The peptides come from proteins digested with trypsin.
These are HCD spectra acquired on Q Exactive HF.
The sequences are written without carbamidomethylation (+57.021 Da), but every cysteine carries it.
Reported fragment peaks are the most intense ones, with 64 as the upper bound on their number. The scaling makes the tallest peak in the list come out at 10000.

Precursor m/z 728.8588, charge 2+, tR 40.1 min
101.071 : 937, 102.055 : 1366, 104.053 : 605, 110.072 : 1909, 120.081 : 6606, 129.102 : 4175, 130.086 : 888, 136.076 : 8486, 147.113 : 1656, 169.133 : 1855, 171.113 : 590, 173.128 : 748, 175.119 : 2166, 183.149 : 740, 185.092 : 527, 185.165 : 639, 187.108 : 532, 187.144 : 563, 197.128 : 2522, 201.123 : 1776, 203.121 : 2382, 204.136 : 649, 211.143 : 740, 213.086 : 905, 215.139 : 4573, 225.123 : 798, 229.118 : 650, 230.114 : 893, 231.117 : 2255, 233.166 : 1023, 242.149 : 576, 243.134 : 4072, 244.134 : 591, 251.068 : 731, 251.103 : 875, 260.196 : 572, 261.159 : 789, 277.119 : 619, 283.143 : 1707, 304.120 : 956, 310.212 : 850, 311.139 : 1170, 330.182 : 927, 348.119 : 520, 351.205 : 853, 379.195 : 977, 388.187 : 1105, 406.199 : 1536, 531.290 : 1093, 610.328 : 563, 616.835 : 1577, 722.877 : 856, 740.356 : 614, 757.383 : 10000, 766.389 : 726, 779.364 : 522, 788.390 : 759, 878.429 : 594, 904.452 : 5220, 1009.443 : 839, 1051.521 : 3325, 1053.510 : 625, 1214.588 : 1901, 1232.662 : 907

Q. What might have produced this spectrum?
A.
1) ELYFFPENIER: 99%

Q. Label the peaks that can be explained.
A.
y_1: 175.119
y_4: 531.290
y_6: 757.383
y_6++: 379.195
y_7: 904.452
y_8: 1051.521
y_9: 1214.588
b_2: 243.134
b_3: 406.199
y_6-NH3: 740.356
b_2-H2O: 225.123
b_3-H2O: 388.187
a_1: 102.055
a_2: 215.139
internal-YF-CO: 283.143
internal-YF: 311.139
imm(F): 120.081
imm(Y): 136.076

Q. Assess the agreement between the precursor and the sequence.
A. Using the theoretical m/z of 728.8590, one obtains an error of -0.3 ppm.

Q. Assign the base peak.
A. m/z 757.383 is identified as y_6, representing the last 6 residues (PENIER), charge 1+.